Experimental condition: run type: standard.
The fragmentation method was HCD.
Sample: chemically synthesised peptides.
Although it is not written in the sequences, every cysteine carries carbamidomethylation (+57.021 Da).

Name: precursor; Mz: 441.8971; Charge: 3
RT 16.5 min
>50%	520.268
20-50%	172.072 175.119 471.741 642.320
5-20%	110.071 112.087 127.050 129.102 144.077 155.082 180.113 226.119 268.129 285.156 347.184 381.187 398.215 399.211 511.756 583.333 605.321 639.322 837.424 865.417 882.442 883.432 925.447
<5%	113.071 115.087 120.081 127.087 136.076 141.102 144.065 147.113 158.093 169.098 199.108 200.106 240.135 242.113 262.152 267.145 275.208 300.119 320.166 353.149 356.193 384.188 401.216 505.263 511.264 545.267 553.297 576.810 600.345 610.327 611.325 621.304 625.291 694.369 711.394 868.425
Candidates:
* NGLPGSRPGSPER (high)
Modified residues: none; Theoretical neutral mass: 1322.6691 Da; Precursor mass error: +0.3 ppm; Explained intensity: 66%; Cleavages seen: 8 of 12
Fragment matches:
112.087: immonium R-17
127.087: int PG-28
144.077: a_2
155.082: int PG
158.093: y_1-17
172.072: b_2
175.119: y_1
242.113: int PGS
267.145: b_3-18
268.129: b_3-17
285.156: b_3
384.188: y_3-17
398.215: int PGSR
401.216: y_3
471.741: y_9(2+)
511.264: y_10-18(2+)
511.756: y_10-17(2+)
520.268: y_10(2+)
545.267: y_5
576.810: y_11(2+)
605.321: y_12(2+)
625.291: y_6-17
642.320: y_6
868.425: y_8-17
925.447: y_9-17